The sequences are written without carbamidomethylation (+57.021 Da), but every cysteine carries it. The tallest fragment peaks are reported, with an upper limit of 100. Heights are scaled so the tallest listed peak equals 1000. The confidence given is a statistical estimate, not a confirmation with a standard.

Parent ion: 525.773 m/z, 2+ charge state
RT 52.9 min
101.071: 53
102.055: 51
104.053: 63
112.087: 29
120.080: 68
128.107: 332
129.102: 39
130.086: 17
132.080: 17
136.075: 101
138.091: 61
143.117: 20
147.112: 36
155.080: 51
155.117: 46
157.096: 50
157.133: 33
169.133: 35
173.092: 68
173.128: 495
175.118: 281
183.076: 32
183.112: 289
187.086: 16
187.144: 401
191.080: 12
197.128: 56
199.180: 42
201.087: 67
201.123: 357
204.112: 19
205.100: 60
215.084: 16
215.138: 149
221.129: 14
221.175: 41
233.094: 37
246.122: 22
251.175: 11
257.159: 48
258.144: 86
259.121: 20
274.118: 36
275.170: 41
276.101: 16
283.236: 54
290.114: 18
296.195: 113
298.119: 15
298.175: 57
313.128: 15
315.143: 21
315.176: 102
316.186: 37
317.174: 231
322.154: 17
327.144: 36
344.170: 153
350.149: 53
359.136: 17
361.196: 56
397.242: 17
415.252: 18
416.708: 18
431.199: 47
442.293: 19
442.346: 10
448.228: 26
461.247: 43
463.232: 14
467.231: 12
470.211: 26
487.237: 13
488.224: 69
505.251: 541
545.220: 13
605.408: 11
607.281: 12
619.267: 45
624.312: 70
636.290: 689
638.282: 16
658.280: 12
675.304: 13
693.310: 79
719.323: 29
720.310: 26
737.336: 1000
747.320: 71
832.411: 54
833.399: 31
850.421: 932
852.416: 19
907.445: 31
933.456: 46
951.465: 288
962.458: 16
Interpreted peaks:
ion	m/z
y1	175.12
y2	361.20
y3	448.23
y4	505.25
y5	636.29
y6	737.34
y7	850.42
y8	951.47
b2	201.12
b4	415.25
y2-NH3	344.17
y3-NH3	431.20
y4-H2O	487.24
y4-NH3	488.22
y5-NH3	619.27
y6-H2O	719.32
y6-NH3	720.31
y7-H2O	832.41
y7-NH3	833.40
y7-H2O++	416.71
y8-H2O	933.46
y8-H2O++	467.23
b2-H2O	183.11
b3-H2O	296.20
b4-H2O	397.24
a2	173.13
internal TL-CO	187.14
internal TL-H2O	197.13
internal TM-CO	205.10
internal TM-H2O	215.08
internal TL	215.14
internal TM	233.09
internal SW-CO	246.12
internal SW	274.12
internal MGS	276.10
internal TMG	290.11
internal TLT-H2O	298.18
internal TLT	316.19
immonium M	104.05
immonium R-NH3	112.09
Proposed peptides:
* VTLTMGSWR (99%)
PTMs: none | Formula: C46H75N13O13S | Explained intensity: 72% | Cleavages seen: 8 of 8 | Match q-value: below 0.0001 | Measured neutral mass: 1049.531 Da

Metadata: The sample: material: cell pellet. Protein digestion was performed with trypsin. Instrument used: Q Exactive.